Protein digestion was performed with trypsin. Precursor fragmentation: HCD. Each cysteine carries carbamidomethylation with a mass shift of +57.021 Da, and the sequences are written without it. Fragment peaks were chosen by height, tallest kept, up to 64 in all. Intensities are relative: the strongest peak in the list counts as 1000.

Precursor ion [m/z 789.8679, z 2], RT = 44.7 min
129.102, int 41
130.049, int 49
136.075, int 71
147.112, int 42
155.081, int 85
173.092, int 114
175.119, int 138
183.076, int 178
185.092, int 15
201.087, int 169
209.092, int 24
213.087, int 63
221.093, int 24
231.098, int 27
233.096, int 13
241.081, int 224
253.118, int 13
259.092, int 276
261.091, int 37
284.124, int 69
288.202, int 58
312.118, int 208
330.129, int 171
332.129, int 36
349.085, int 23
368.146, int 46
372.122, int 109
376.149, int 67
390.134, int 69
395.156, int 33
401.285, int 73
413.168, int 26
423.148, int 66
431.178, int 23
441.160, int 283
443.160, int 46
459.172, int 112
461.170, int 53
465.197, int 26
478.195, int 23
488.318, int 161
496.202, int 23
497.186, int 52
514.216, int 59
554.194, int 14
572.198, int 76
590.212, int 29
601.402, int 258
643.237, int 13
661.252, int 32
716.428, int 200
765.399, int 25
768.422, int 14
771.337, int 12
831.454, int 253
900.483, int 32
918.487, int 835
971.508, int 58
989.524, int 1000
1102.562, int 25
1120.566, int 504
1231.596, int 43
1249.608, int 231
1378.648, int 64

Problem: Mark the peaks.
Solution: a2 at 173.092 | y1 at 175.119 | b2-H2O at 183.076 | b2 at 201.087 | internal EE-CO at 231.098 | internal EM-CO at 233.096 | internal EE-H2O at 241.081 | internal EE at 259.092 | internal EM at 261.091 | y2 at 288.202 | b3-H2O at 312.118 | b3 at 330.129 | internal EMA at 332.129 | internal EEM-H2O at 372.122 | internal EEM at 390.134 | y3 at 401.285 | a4 at 431.178 | b4-H2O at 441.160 | b4 at 459.172 | internal AEEM at 461.170 | y4 at 488.318 | b5-H2O at 572.198 | b5 at 590.212 | y5 at 601.402 | b6-H2O at 643.237 | b6 at 661.252 | y6 at 716.428 | y7 at 831.454 | y8-H2O at 900.483 | y8 at 918.487 | y9-H2O at 971.508 | y9 at 989.524 | y10-H2O at 1102.562 | y10 at 1120.566 | y11-H2O at 1231.596 | y11 at 1249.608 | y12 at 1378.648

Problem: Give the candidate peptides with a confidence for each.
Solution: Q[Deamidated]AEEMASDDLSLIR [99%]

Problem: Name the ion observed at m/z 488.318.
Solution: At m/z 488.318: y4, corresponding to the last 4 residues (SLIR), charge 1+.

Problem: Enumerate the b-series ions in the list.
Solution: b2, b3, b4, b5 and b6.

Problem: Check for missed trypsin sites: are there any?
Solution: No missed sites.